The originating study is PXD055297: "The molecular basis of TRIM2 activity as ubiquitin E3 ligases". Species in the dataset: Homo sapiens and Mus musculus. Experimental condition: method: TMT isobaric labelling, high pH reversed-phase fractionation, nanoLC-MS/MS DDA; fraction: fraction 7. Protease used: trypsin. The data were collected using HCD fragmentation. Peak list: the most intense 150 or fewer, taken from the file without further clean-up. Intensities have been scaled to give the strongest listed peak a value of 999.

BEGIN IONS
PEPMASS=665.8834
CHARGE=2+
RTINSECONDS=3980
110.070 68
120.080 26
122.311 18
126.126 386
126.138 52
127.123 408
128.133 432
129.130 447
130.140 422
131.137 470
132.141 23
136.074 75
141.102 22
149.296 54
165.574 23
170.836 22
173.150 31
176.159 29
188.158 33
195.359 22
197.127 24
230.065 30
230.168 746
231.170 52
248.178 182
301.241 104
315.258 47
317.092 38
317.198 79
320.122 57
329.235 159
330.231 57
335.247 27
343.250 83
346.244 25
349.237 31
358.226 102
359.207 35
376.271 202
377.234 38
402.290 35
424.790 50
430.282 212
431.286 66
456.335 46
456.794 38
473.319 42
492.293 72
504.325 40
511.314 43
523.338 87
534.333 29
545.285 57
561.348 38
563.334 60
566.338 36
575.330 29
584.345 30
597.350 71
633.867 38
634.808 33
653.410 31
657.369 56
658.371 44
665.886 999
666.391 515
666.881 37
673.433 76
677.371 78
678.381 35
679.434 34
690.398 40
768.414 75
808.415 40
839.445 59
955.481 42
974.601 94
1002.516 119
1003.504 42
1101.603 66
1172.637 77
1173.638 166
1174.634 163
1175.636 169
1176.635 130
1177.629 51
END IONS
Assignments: 376.271 -> y_1 +K[+229.1629], 523.338 -> y_2 +F, 768.414 -> y_4 +NM, 839.445 -> y_5 +A, 1002.516 -> y_6 +Y, 329.235 -> b_1 +[+229.1629]-V, 492.293 -> b_2 +Y, 563.334 -> b_3 +A, 677.371 -> b_4 +N, 808.415 -> b_5 +M, 955.481 -> b_6 +F, 301.241 -> a_1, 657.369 -> prec-17^2+, 120.080 -> imm(F), 136.074 -> imm(Y), 230.168 -> intact tag, 126.126 -> reporter ion, 127.123 -> reporter ion, 128.133 -> reporter ion, 129.130 -> reporter ion, 130.140 -> reporter ion, 131.137 -> reporter ion, 132.141 -> reporter ion isotope, 231.170 -> intact tag isotope
Candidate peptides:
- [+229.1629]-VYANMFK[+229.1629], probability 0.98
Mods: a TMT 6/10/11-plex tag on the N-terminus and a TMT 6/10/11-plex tag on K7
Elemental formula: C57[13C]8H101N11[15N]2O14S
Calculated mass: 1329.7521 Da
Intensity explained: 48%
Cleavages seen: 6 of 6
Source protein: Peptidyl-prolyl cis-trans isomerase FKBP5 (Fkbp5, Q64378)
Location: 408-414
Taxon: Mus musculus